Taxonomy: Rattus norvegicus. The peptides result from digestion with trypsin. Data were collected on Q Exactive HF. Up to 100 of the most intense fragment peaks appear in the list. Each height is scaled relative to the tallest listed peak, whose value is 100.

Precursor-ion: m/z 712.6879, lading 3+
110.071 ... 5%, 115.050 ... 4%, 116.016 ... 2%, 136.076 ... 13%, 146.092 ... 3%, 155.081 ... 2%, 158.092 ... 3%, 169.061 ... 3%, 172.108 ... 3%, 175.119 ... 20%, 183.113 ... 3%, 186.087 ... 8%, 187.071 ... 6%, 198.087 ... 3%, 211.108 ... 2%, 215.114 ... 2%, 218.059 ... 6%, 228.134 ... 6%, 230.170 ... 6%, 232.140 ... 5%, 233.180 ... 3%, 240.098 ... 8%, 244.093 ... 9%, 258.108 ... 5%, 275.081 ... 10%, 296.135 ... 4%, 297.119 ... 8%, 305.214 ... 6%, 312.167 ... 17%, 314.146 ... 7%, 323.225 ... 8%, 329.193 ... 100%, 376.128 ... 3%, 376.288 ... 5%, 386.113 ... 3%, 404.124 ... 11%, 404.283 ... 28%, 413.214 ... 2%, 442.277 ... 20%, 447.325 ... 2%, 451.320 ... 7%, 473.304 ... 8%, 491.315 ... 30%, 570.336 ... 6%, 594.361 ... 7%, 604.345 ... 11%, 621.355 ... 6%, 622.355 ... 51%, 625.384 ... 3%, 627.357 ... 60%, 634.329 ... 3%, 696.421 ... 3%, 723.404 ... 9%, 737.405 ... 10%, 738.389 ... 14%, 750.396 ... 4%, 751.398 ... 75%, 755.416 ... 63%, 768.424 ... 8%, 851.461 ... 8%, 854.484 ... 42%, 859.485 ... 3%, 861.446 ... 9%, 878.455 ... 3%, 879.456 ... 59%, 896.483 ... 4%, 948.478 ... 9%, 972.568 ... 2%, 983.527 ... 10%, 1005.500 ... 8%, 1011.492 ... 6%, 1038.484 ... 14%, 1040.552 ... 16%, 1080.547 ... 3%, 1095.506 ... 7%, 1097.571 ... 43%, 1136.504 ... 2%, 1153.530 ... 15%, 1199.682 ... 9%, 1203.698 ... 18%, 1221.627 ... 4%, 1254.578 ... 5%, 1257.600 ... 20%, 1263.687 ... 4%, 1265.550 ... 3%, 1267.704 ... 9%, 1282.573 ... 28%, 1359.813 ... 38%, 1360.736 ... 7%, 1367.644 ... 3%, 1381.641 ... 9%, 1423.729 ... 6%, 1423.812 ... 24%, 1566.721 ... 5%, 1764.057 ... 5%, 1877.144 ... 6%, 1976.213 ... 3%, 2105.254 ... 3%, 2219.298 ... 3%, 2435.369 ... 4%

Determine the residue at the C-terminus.
Residue: arginine (R).

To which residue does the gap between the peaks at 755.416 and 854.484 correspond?
They sit 99.068 apart, and that matches valine (V) (residue mass 99.068).

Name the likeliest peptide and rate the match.
(+304.21)-VSMEQC(+57.02)GGEVQGQIPGR (0.99)

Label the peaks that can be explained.
115.050 -> internal-GG | 155.081 -> internal-PG | 158.092 -> y1-NH3 | 169.061 -> internal-GE-H2O | 175.119 -> y1 | 186.087 -> internal-QG | 187.071 -> internal-GE | 215.114 -> y2-NH3 | 218.059 -> internal-C(+57.02)G | 228.134 -> internal-VQ | 232.140 -> y2 | 240.098 -> internal-EQ-H2O | 244.093 -> internal-GGE | 258.108 -> internal-EQ | 275.081 -> internal-C(+57.02)GG | 305.214 -> whole tag | 312.167 -> y3-NH3 | 314.146 -> internal-QGQ | 329.193 -> y3 | 376.288 -> a1 | 404.124 -> internal-C(+57.02)GGE | 404.283 -> b1 | 413.214 -> internal-VQGQ | 442.277 -> y4 | 473.304 -> b2-H2O | 491.315 -> b2 | 570.336 -> y5 | 594.361 -> a3 | 604.345 -> b3-H2O | 622.355 -> b3 | 627.357 -> y6 | 723.404 -> a4 | 738.389 -> y7-NH3 | 751.398 -> b4 | 755.416 -> y7 | 851.461 -> a5 | 854.484 -> y8 | 861.446 -> b5-H2O | 879.456 -> b5 | 983.527 -> y9 | 1040.552 -> y10 | 1080.547 -> y11-NH3 | 1097.571 -> y11 | 1136.504 -> b8-NH3 | 1153.530 -> b8 | 1254.578 -> a9 | 1257.600 -> y12 | 1265.550 -> b9-NH3 | 1282.573 -> b9 | 1367.644 -> y13-H2O | 1381.641 -> b10 | 1566.721 -> b12

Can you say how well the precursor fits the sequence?
Compared with the calculated m/z (712.6881), the error amounts to -0.3 ppm.

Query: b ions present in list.
b1, b2, b3, b4, b5, b8, b9, b10 and b12.

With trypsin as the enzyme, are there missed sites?
Zero.